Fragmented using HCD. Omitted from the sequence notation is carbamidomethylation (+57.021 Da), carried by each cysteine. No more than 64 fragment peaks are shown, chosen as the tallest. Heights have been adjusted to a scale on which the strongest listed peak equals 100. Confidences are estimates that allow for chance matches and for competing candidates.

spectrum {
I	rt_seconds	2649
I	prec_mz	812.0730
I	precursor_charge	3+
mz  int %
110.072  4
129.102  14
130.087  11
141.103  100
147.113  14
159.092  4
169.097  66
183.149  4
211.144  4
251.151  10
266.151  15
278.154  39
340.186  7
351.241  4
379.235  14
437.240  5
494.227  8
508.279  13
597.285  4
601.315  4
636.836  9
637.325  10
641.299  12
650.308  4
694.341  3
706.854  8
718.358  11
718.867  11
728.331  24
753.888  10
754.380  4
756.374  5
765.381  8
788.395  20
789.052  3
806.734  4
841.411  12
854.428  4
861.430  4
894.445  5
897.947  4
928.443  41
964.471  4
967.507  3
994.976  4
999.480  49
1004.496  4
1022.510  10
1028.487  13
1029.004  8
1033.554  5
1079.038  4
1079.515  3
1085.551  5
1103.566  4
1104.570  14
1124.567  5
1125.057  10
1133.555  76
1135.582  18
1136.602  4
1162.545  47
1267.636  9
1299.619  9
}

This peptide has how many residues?
It contains 21 residues.

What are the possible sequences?
APPLEEQKELHYASLSFSEMK
Certainty: 0.99

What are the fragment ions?
141.103  a2
1133.555  y19(2+)
169.097  b2
999.480  y9
1162.545  y10
928.443  y8
278.154  y2
728.331  y6
788.395  b14-18(2+)
1135.582  b10
266.151  b3
129.102  y1-18
147.113  y1
379.235  b4
1028.487  y17(2+)
508.279  b5
641.299  y5
841.411  y7
718.358  b12(2+)
130.087  y1-17
251.151  LH internal
1125.057  y19-17(2+)
637.325  b6
753.888  b13(2+)
1022.510  b9
636.836  b11(2+)
1299.619  y11
494.227  y4
765.381  b7
706.854  y12(2+)
340.186  PLE internal
1124.567  y19-18(2+)
437.240  PPLE internal
650.308  y11(2+)
183.149  PL-28 internal
597.285  PLEEQ internal
1004.496  b9-18
351.241  a4
110.072  imm. H
211.144  PL internal
1079.038  b19(2+)
694.341  PPLEEQ internal

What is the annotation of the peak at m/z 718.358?
Identity of m/z 718.358: b12(2+) - the first 12 residues (APPLEEQKELHY), charge 2+.

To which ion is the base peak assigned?
You are looking at a2 at m/z 141.103, which corresponds to the first 2 residues (AP), charge 1+, minus CO.

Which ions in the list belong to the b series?
b2, b3, b4, b5, b6, b7, b9, b10, b11, b12, b13 and b19.

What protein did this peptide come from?
Sialic acid-binding Ig-like lectin 5 (SIGLEC5, O15389), residues 509 to 529.